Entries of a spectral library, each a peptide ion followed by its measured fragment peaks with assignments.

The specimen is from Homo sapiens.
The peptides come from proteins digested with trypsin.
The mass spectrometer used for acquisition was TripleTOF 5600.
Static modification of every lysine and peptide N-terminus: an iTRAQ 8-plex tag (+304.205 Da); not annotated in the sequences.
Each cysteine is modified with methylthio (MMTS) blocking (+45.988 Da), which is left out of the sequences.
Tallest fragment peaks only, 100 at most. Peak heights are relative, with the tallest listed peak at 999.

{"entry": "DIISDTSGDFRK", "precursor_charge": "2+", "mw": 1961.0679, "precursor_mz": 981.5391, "peakList": {"1962.07": [999, "parent+"],"420.23": [230, "b1+"],"754.48": [192, "y3+"],"533.33": [79, "b2+"],"1114.60": [67, "y7+"],"646.41": [60, "b3+"],"1316.66": [53, "y9+"],"201.18": 49,"1208.60": [49, "b9+"],"1944.05": 36,"1543.84": 35,"848.45": [35, "b5+"],"147.11": 31,"1542.87": 31,"1429.75": [30, "y10+"],"219.19": 25,"451.32": [22, "y1+"],"848.52": 19,"143.10": 16,"205.19": 16,"1542.85": [16, "y11+"],"141.10": 15,"1542.78": 15,"145.11": 14,"765.90": 13,"737.46": [13, "y3-NH3+"],"1209.58": 11,"647.39": 11}}
Confidence in the match: 0.99

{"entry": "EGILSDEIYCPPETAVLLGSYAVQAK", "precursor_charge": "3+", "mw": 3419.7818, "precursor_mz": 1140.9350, "peakList": {"324.16": 999,"451.32": [882, "y1+"],"522.35": [751, "y2+"],"1127.64": [721, "y8+"],"595.30": 689,"407.20": 689,"820.52": [680, "y5+"],"1473.68": [626, "b10+"],"1324.68": [599, "b9+"],"425.21": 550,"1161.63": [539, "b8+"],"201.19": 429,"1048.55": [421, "b7+"],"650.43": [420, "y3+"],"143.11": 391,"478.24": 391,"496.25": 391,"604.37": [378, "b3+"],"717.45": [361, "b4+"],"708.39": 360,"145.11": 300,"468.25": 300,"749.50": [300, "y4+"],"136.08": 240,"434.26": [240, "b1+"],"919.54": 240,"219.20": 240,"221.20": 240,"1473.61": 235,"1070.66": 210,"1128.61": 210,"203.19": 210,"310.14": 180,"574.21": 180,"633.37": 180,"983.57": [180, "y6+"],"1353.80": [152, "y10+"],"1128.66": 150,"305.22": 150,"450.32": 150,"491.28": [150, "b2+"],"1240.71": [150, "y9+"],"1472.69": 120,"284.12": 120,"381.19": 120,"567.32": 120,"627.22": 120,"651.40": 120,"1325.71": 120,"1393.80": 120,"1394.77": 120,"1048.48": 92,"1473.80": 92,"1393.71": 90,"690.40": 90,"776.46": 90,"822.46": 90,"919.47": 90,"920.49": 90,"966.54": [90, "y6-NH3+"],"974.54": [90, "y16++"],"1047.57": 90,"1162.59": 90,"1445.70": [90, "a10+"],"1324.78": 61,"1181.61": 60,"1306.70": [60, "b9-H2O+"],"1354.83": 60,"1452.84": 60,"1452.94": 60,"1454.69": 60,"1474.88": 35}}
Confidence in the match: 0.99

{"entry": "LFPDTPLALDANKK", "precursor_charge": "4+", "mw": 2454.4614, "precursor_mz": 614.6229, "peakList": {"418.30": [999, "b1+"],"565.37": [956, "b2+"],"201.18": 687,"451.32": [451, "y1+"],"878.50": [358, "b5+"],"860.47": [326, "b5-H2O+"],"1367.84": [321, "y7+"],"777.44": [315, "b4+"],"305.22": [302, "tag ion"],"219.20": 299,"213.09": [285, "int(PD)"],"143.10": 270,"537.37": [242, "a2+"],"183.15": [213, "int(PL-CO)"],"1296.82": [206, "y6+"],"211.14": [189, "int(PL)"],"1183.73": [185, "y5+"],"314.14": [185, "int(PDT)"],"145.11": 183,"147.11": 180,"923.49": 178,"203.18": 168,"232.14": 168,"205.19": 154,"566.38": 129,"141.09": 116,"390.30": [116, "a1+"],"534.88": 91,"188.11": 90,"526.68": 90,"835.49": 90,"282.18": [87, "int(PLA)"],"440.27": 81,"764.50": 77,"1063.64": 77,"1064.62": 77,"316.16": 74,"286.14": 65,"564.34": 64,"834.45": 64,"221.20": 64,"296.12": [64, "int(PDT-H2O)"],"304.24": 64,"417.29": 64,"499.33": [64, "y3++"],"992.60": 64,"740.99": 55,"1578.00": [53, "y9+"],"880.48": 51,"850.48": 39,"879.58": 32,"790.01": 31,"995.59": 29,"1159.69": 26,"966.51": 26,"1067.59": 26,"1070.63": [26, "b7-H2O+"],"1088.72": 26,"1150.66": 26,"1160.72": 26,"1224.80": 26,"1274.70": 26,"1360.83": 26,"1273.85": 18,"1088.61": 14,"1273.75": 13,"1274.79": 13}}
Confidence in the match: 0.99

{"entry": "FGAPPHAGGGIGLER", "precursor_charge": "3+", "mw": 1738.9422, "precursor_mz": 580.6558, "peakList": {"829.45": [999, "y9+"],"201.18": 812,"509.30": [794, "b2+"],"758.42": [618, "y8+"],"110.07": [563, "imm H"],"552.35": [417, "a3+"],"143.11": 373,"145.11": 356,"451.32": 314,"175.12": [306, "y1+"],"219.19": 272,"452.27": [259, "b1+"],"235.12": 252,"1063.57": [244, "y11+"],"305.21": [243, "tag ion"],"203.19": 218,"323.22": 205,"158.09": 160,"1740.00": 159,"163.11": 159,"440.28": 159,"141.09": 151,"147.11": 149,"205.19": 149,"547.34": 149,"139.09": 131,"966.53": 131,"207.12": 131,"434.25": 131,"221.19": 121,"376.25": 121,"304.18": 112,"677.39": 112,"677.39": [105, "b4+"],"424.28": [104, "a1+"],"171.11": 103,"269.13": 103,"209.10": 94,"126.06": 93,"153.11": 93,"418.29": 93,"911.49": [93, "b6+"],"967.51": 93,"136.08": 84,"566.35": 84,"457.26": 75,"130.07": 75,"474.27": [75, "y4+"],"223.20": 75,"508.30": 75,"172.07": 65,"374.24": 65,"375.23": 65,"304.24": 59,"332.17": [57, "int(PPH)"],"484.26": 56,"679.42": 56,"228.13": 56,"252.10": 56,"298.16": 56,"311.17": 56,"322.23": 56,"414.26": 56,"562.33": [56, "b3-H2O+"],"644.37": [56, "y6+"],"741.37": [56, "y8-NH3+"],"1436.82": [55, "b13+"],"683.41": 55,"678.41": 47,"966.47": 38,"789.41": 37,"828.45": 37,"840.45": 30,"1064.66": 28,"844.41": 28,"886.50": 28,"907.48": 28,"1061.58": 28,"1132.55": 28,"1161.66": 28,"1167.57": 28,"553.34": 23,"1130.64": 19,"1131.59": 19,"1132.62": 19,"1145.61": 19,"1202.56": 19,"1288.69": [19, "y14+"],"1292.69": 19,"1364.82": 19,"1064.56": 11}}
Confidence in the match: 0.99

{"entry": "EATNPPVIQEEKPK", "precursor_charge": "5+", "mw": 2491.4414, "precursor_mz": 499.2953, "peakList": {"201.18": 999,"434.25": [710, "b1+"],"305.21": [592, "tag ion"],"548.37": [569, "y2+"],"451.32": [514, "y1+"],"219.19": 505,"143.10": 495,"145.10": 422,"141.10": 339,"110.07": 332,"720.37": [274, "b4+"],"203.18": 256,"136.08": 250,"932.59": 238,"505.29": [207, "b2+"],"147.11": 201,"635.33": 196,"442.27": 195,"169.13": 181,"161.11": 174,"205.19": 168,"197.13": 160,"139.09": 152,"304.21": 146,"221.19": 146,"175.12": 146,"241.08": 142,"163.11": 139,"628.38": 134,"294.18": [132, "int(PPV)"],"357.20": 131,"606.34": [130, "b3+"],"159.10": 120,"157.10": 120,"158.09": 119,"165.12": 97,"535.32": [96, "int(PPVIQ)"],"588.33": [93, "b3-H2O+"],"102.05": [86, "imm E"],"202.09": 86,"503.28": 86,"149.12": 86,"418.29": 82,"160.09": 82,"702.38": [82, "b4-H2O+"],"223.20": 81,"170.10": 81,"406.26": [81, "a1+"],"188.15": 77,"547.36": 77,"122.01": 76,"433.28": 76,"215.12": 71,"362.23": 70,"414.28": 70,"521.28": 70,"1013.56": [69, "b7+"],"703.36": [67, "b4-NH3+"],"129.10": 65,"126.06": 65,"198.09": 65,"441.29": 65,"195.11": 61,"201.11": 60,"101.09": 59,"188.11": 58,"185.09": 58,"195.08": 56,"424.28": 55,"187.13": 54,"374.24": 54,"329.17": 54,"167.08": 54,"242.14": 54,"530.35": 54,"487.27": [53, "b2-H2O+"],"284.18": 53,"504.31": 51,"162.09": 50,"447.33": 50,"562.36": 49,"477.27": 49,"719.38": 49,"130.06": 49,"233.13": 49,"259.10": 49,"266.19": 49,"344.17": 49,"364.20": 49,"440.28": 49,"513.33": 49,"475.31": 44,"212.11": 44,"590.35": 44,"664.37": 44,"199.10": 43,"221.64": 43,"272.13": 43,"323.22": 43,"366.18": 43}}
Confidence in the match: 0.99